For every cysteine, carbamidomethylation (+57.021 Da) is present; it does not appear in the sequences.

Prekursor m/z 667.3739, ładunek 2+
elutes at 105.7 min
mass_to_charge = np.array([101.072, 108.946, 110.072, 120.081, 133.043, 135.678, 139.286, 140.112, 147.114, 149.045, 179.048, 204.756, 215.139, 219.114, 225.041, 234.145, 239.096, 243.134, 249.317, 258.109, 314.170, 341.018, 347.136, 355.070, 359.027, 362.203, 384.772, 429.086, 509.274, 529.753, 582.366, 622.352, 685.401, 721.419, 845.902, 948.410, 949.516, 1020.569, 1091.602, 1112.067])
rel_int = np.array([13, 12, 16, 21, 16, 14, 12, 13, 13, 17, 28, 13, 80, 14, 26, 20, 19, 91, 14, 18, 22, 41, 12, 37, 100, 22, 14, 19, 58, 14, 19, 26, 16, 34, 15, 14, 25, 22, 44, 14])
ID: LEAADLVIFQSK
Confidence: 0.99
Other contenders: none
PTMs: none
Chemical formula: C61H100N14O19
Monoisotopic mass: 1332.7289 Da
Precursor mass error: +3.2 ppm
Intensity explained: 47%
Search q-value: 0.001
Protein match: Isoform 3 of NAD(P)H dehydrogenase [quinone] 1 (NQO1, P15559-3)
Location: 92-103
Protein's organism: Homo sapiens
Precursor neutral mass: 1332.733 Da
Residues the ladder does not order: L1-E2, A4-L6
Identified fragments: 147.114 -> y1; 234.145 -> y2; 362.203 -> y3; 509.274 -> y4; 622.352 -> y5; 721.419 -> y6; 1020.569 -> y9; 1091.602 -> y10; 243.134 -> b2; 314.170 -> b3; 215.139 -> a2; 258.109 -> internal AAD; 101.072 -> immonium Q; 120.081 -> immonium F

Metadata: The biological material was derived from Homo sapiens. Recorded for this sample: material: cell line lysate, R-catcher-enriched proteins; treatment: R-catcher pull-down (N-terminal arginylation binder); extract: whole-protein tryptic digest, high-pH RPLC fractionated; fraction: high-pH fraction 11. The digesting enzyme was trypsin. Instrument: Q Exactive, HCD.